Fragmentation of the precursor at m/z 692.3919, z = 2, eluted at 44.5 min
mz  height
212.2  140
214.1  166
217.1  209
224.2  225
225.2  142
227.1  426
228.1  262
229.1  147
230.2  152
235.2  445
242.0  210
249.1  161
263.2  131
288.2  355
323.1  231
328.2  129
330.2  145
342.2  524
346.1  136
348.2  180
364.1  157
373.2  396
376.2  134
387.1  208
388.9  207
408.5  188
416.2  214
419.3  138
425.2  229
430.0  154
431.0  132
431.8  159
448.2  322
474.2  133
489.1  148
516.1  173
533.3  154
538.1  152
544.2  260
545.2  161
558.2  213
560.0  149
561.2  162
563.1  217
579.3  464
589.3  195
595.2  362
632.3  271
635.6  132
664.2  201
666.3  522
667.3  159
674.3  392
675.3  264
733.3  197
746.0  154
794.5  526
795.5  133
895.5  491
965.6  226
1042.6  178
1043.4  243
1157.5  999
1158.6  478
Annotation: b_2 (227.1), y_2 (288.2), b_3 (342.2), y_3 (425.2), y_8 2+ (448.2), b_4 (489.1), y_10 2+ (579.3), y_5 (595.2), y_6 (666.3), y_6 isotope (667.3), y_7 (794.5), y_7 isotope (795.5), y_8 (895.5), y_9 (1042.6), y_10 (1157.5), y_10 isotope (1158.6)
Possible identities:
1) LIDFTQAGLHLR (confidence 0.99)
Modified residues: none
Calculated monoisotopic mass: 1382.7670 Da
Precursor error: +1.6 ppm
Matched intensity: 40%
Taxon: Bacillus subtilis

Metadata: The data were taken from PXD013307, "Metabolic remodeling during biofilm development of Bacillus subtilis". Sample source (organism): Bacillus subtilis subsp. subtilis NCIB 3610 = ATCC 6051 = DSM 10. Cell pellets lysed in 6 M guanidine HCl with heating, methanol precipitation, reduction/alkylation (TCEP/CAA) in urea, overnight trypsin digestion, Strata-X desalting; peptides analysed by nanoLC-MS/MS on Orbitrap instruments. The sample: strain: NCIB 3610; material: pellicle biofilm cells; time: 28 h. Protein cleavage by trypsin. Spectra were acquired by HCD fragmentation. Expect fragment mass errors of up to 0.5 m/z.